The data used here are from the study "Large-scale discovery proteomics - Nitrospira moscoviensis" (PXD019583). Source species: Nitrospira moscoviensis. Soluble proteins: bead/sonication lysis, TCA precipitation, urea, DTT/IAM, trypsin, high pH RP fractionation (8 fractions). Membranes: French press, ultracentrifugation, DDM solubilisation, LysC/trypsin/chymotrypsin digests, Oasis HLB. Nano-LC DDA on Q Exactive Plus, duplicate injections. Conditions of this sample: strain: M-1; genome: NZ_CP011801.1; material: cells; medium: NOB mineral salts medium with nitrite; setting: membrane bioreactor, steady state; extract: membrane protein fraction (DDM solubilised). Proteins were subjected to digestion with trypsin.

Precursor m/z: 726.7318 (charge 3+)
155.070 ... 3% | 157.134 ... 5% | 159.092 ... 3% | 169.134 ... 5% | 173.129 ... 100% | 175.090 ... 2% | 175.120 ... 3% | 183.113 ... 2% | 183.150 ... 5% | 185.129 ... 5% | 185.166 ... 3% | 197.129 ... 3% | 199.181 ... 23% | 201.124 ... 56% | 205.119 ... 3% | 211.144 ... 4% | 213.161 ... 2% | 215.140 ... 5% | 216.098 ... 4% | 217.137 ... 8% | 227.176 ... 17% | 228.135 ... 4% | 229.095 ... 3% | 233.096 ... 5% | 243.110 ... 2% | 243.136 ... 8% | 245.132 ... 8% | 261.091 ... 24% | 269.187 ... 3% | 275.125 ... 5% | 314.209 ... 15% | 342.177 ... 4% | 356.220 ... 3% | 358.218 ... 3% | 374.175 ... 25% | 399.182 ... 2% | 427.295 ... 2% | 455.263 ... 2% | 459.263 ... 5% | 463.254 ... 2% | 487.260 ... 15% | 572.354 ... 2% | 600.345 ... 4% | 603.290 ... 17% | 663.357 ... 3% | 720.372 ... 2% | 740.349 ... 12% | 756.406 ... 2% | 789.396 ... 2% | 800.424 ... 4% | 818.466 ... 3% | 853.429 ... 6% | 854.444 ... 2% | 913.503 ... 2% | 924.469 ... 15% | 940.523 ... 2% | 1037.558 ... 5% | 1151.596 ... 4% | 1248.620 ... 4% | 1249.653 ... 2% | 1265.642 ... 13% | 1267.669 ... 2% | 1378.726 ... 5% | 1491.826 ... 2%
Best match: TVIIMELINNIALHHGGFSV, 0.99
Mods: none | Elemental formula: C99H160N26O27S | Precursor mass error: +3.2 ppm | Bond coverage: 13 of 19 | Measured neutral mass: 2177.174 Da | Cleavage: one end was not made by the enzyme
Ion assignments:
y(2) +SV 205.119
y(6) 603.290
y(7) +H 740.349
y(8) +L 853.429
y(9) +A 924.469
y(10) +I 1037.558
y(11) +N 1151.596
y(12) +N 1265.642
y(13) +I 1378.726
y(14) +L 1491.826
b(2) +TV 201.124
b(3) +I 314.209
b(4) +I 427.295
y(12)-17 1248.620
b(2)-18 183.113
a(2) 173.129
internal IA-28 157.134
internal IA 185.129
internal VI-28 185.166
internal II-28 199.181
internal VI 213.161
internal EL-28 215.140
internal IM-28 217.137
internal II 227.176
internal IN 228.135
internal NN 229.095
internal ME-28 233.096
internal EL 243.136
internal IM 245.132
internal ME 261.091
internal HH 275.125
internal INN 342.177
internal ELI 356.220
internal IIM 358.218
internal IME 374.175
internal LINN 455.263
internal IIME 487.260